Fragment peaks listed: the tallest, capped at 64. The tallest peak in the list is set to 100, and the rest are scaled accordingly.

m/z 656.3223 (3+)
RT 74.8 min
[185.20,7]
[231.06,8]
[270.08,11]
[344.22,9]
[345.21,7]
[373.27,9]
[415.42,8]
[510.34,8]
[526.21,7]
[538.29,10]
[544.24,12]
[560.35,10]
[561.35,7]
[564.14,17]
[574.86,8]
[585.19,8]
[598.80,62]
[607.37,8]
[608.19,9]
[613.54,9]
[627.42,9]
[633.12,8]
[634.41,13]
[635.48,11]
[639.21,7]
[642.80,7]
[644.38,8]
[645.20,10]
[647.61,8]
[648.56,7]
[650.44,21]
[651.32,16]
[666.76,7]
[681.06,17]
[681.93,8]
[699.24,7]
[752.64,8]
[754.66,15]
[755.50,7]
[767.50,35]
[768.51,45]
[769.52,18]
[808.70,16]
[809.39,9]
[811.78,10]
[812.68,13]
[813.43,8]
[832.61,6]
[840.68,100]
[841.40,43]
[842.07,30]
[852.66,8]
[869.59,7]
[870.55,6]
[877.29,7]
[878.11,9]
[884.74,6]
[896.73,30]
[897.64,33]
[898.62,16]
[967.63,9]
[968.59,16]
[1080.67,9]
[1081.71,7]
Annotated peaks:
- y6, 645.20
- y9³⁺ +IRD, 344.22
- y10²⁺ +P, 564.14
- y12²⁺ +FS, 681.06
- y13²⁺ +M(ox), 754.66
- y14²⁺ +D, 811.78
- y15²⁺ +G, 840.68
- b8, 841.40
- b10²⁺ +PI, 526.21
- a8, 813.43
- y6-H2O or y17³⁺, 627.42
- precursor-H2O³⁺, 650.44
Suggested sequence: SSLGDM(ox)FSPIRDDAVVNK [90%]
PTMs: oxidation on M6
Precursor error: -0.8 ppm
Matched intensity: 29%
From protein: Protein NEDD1 (NEDD1, Q8NHV4)
Precursor neutral mass: 1965.945 Da
Order not shown by the fragments: S1-L3, F7-S8, R11-D12, D13-K18

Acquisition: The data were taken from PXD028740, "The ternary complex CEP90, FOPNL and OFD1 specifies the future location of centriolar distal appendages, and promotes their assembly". In terms of species, the sample is from Homo sapiens. Conditions of this sample: strain: HEK293 Flp-In T-REx; material: centrosome-nucleus complexes; extract: streptavidin pull-down (BioID). Enzyme: trypsin. Recorded with CID fragmentation (instrument: Orbitrap Fusion). The fragment scans are low resolution (about ±0.5 m/z).